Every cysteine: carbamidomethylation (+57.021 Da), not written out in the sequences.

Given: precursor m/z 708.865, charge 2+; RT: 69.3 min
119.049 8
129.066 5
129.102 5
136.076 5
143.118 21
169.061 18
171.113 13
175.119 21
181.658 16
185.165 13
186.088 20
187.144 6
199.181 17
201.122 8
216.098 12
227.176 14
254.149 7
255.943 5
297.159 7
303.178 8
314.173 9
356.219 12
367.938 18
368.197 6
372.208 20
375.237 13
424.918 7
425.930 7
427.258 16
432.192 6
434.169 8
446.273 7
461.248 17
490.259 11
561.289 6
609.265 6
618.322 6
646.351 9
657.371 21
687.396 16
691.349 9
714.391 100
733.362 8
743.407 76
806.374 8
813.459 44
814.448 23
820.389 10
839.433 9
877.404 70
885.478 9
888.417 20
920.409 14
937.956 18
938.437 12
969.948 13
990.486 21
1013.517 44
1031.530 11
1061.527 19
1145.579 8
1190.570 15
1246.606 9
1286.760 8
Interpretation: AVTNW[Dioxidation]VGPVGTGAR
Confidence: high
Could also be: none in contention
Chemical formula: C61H97N19O20 | Monoisotopic mass: 1415.7157 Da | Share of listed intensity explained: 34% | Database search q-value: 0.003 | Source protein: DUF3145 domain-containing protein (Rv2256c, O53530) | Organism: Mycobacterium tuberculosis | Precursor neutral mass: 1415.715 Da | Residues whose order the peaks leave open: A1-V2, P8-V9, G12-A13
Ion assignments:
y1	175.12
y3	303.18
y5	461.25
y7	657.37
y8	714.39
y9	813.46
y10	1031.53
y11	1145.58
y12	1246.61
b2	171.11
b10	1013.52
b3-H2O	254.15
b4-H2O	368.20
a2	143.12
internal GTG	216.10
internal NW[Dioxidation]V	432.19
internal TNW[Dioxidation]	434.17

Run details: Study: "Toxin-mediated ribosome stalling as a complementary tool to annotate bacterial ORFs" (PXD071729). The material is from Mycobacterium tuberculosis H37Rv. The proteins had been digested by trypsin. Instrument used: Orbitrap Eclipse.